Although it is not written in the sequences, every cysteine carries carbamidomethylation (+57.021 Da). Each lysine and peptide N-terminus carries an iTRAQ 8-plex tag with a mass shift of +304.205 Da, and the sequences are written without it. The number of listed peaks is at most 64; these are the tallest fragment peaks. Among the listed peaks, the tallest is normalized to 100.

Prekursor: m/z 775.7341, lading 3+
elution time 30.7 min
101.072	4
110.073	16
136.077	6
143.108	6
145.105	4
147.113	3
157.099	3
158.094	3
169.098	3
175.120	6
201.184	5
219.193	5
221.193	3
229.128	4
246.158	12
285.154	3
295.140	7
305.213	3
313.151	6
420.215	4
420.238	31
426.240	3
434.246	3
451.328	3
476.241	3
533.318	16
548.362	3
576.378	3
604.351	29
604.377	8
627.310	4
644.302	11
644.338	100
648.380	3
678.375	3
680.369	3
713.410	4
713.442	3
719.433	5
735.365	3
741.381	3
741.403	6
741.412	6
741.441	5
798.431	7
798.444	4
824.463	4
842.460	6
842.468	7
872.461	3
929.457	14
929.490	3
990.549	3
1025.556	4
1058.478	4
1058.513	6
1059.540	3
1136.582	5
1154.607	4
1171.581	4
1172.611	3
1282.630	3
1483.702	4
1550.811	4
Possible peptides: {"DLAHTPSQLEGLDPATEAR": "confident"}
Modifications: only the fixed ones; Molecular formula: C92[13C]7H161N28[15N]O35; Calculated monoisotopic mass: 2324.1915 Da; Precursor error: -4.7 ppm; Backbone bonds with an ion: 13 of 18; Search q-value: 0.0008; Source protein: Cyclin K (CCNK, A0ABI7XH77); Protein positions: 30-48; Taxon: Felis catus; Observed mass: 2324.180 Da; Order not fixed by the main ion series: P6-Q8, L12-D13, P14-A15, T16-E17
Fragment assignments: 175.120 (y1), 246.158 (y2), 476.241 (y4), 644.338 (y6), 872.461 (y8), 929.457 (y9), 1058.513 (y10), 1171.581 (y11), 420.238 (b1), 533.318 (b2), 604.351 (b3), 741.412 (b4), 842.468 (b5), 1154.607 (b8), 158.094 (y1-NH3), 229.128 (y2-NH3), 627.310 (y6-NH3), 1282.630 (y12-NH3), 824.463 (b5-H2O), 1136.582 (b8-H2O), 169.098 (internal-PA), 295.140 (internal-PSQ-H2O), 313.151 (internal-PSQ), 101.072 (Imm-Q), 110.073 (Imm-H), 305.213 (tag ion)

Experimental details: Organism(s): Felis catus. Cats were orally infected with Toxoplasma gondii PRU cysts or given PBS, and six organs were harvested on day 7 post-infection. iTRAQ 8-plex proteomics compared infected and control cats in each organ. Experimental condition: time: 7 days post-infection. Protein digestion was performed with trypsin. Which instrument? TripleTOF 5600.